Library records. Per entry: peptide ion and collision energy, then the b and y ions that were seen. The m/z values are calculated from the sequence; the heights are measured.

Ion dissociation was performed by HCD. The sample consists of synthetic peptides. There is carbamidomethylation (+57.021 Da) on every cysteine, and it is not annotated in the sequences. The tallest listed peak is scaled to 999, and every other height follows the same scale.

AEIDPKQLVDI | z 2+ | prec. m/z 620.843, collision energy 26
132.102	220	y1
201.087	699	b2
247.129	999	y2
314.171	120	b3
346.197	60	y3
391.706	40	b7++
406.747	70	y7++
429.198	160	b4
448.248	100	b8++
497.782	50	b9++
520.803	40	y9++
555.295	100	b10++
654.346	40	b6
715.435	30	y6
782.404	250	b7
812.488	679	y7
895.488	559	b8
927.515	240	y8
994.557	719	b9
1040.599	210	y9
1109.584	340	b10

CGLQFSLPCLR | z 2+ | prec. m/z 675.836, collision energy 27
175.119	50	y1
218.059	340	b2
288.203	20	y2
331.143	619	b3
448.234	30	y3
459.202	270	b4
510.768	40	y8++
545.286	959	y4
567.310	20	y9++
606.270	110	b5
658.370	220	y5
693.302	40	b6
745.403	779	y6
806.387	70	b7
892.471	999	y7
1020.530	619	y8
1133.614	80	y9
1190.635	40	y10

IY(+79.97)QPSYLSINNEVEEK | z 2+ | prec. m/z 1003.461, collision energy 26
147.113	10	y1
276.155	50	y2
357.121	430	b2
405.198	80	y3
485.180	999	b3
504.266	60	y4
633.309	20	y5
669.264	70	b5
747.352	70	y6
761.375	130	y13++
825.404	130	y14++
832.328	150	b6
861.395	230	y7
945.412	120	b7
974.479	120	y8
1032.444	30	b8
1061.511	539	y9
1145.528	10	b9
1174.595	350	y10
1259.571	10	b10
1337.658	160	y11
1424.690	60	y12
1521.743	889	y13
1649.802	30	y14